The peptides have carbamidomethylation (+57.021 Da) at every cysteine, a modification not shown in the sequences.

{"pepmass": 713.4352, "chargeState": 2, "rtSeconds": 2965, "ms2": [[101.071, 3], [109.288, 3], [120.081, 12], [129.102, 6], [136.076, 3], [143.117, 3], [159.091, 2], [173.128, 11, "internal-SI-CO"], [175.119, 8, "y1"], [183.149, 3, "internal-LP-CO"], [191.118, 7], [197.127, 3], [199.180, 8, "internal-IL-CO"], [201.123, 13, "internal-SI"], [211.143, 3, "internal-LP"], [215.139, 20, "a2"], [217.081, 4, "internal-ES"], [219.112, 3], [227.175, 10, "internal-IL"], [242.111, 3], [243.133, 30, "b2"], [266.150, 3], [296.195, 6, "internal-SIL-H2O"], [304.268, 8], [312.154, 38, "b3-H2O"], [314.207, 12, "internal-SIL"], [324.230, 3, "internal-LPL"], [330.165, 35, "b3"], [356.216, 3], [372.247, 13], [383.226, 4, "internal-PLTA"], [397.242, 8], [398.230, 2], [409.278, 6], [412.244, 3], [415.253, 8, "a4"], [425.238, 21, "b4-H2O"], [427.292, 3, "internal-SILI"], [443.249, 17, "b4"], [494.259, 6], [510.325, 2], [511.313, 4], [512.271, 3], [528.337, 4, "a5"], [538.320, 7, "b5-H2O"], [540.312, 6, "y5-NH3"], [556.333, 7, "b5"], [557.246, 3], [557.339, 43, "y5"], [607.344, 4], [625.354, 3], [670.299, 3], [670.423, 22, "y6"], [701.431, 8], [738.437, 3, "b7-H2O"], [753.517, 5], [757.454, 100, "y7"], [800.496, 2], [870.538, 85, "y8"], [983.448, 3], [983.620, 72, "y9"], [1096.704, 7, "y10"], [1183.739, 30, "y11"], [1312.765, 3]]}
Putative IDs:
  IESILISLPLTAR: 0.99
PTMs: none
Elemental formula: C65H116N16O19
Monoisotopic mass: 1424.8603 Da
Error: -3.1 ppm
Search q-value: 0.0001
Organism: Toxoplasma gondii
Observed mass: 1424.856 Da
Order not shown by the fragments: I1-E2, P9-A12

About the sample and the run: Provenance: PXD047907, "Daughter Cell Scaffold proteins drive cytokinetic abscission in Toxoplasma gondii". Biological source: Toxoplasma gondii GT1. The sample: material: tachyzoites. The proteins were cleaved with trypsin. Mass spectrometer: Q Exactive.